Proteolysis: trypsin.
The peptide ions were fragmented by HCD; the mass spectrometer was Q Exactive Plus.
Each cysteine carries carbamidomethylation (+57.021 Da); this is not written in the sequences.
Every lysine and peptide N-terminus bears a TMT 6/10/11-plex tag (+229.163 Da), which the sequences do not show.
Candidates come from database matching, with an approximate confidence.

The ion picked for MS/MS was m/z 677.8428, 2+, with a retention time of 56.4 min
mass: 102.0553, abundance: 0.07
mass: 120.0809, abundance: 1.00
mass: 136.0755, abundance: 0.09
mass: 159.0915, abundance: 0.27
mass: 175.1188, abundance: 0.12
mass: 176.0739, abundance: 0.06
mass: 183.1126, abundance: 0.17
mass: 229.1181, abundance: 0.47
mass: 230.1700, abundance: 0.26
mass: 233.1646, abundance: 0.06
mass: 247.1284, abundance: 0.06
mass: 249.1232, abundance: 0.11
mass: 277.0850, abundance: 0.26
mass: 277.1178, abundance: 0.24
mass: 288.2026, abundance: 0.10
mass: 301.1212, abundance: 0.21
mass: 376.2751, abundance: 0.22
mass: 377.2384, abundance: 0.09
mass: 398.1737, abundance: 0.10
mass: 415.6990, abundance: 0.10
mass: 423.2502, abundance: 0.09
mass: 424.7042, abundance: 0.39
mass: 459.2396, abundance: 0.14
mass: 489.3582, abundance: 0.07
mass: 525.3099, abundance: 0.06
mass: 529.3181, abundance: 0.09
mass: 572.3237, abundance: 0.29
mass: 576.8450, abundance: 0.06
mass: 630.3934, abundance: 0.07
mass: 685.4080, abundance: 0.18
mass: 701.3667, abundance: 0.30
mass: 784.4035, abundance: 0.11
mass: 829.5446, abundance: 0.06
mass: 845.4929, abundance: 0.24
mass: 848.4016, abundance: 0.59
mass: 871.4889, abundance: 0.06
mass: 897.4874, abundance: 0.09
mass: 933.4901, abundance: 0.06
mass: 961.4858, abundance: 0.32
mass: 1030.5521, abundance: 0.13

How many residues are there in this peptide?
The peptide is 9 residues long.

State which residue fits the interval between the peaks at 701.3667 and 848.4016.
Gap: 147.0349 | Match: methionine (M) with oxidation | Residue mass: 147.0354

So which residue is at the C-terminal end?
V, valine.

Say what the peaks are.
102.0553: imm. E, 120.0809: imm. F, 229.1181: y(2)-H2O, 230.1700: intact tag, 247.1284: y(2), 249.1232: FE-CO internal, 277.0850: EM[+15.9949] internal, 277.1178: FE internal, 459.2396: b(2), 572.3237: b(3), 701.3667: b(4), 784.4035: b(5)-CH4SO, 848.4016: b(5), 897.4874: b(6)-CH4SO, 933.4901: a(6), 961.4858: b(6)

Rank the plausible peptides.
NDLEM[+15.9949]LFEV (0.99)

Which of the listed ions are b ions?
b2, b3, b4, b5 and b6.

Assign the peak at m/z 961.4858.
The ion b(6) accounts for m/z 961.4858: the first 6 residues (NDLEML), charge 1+.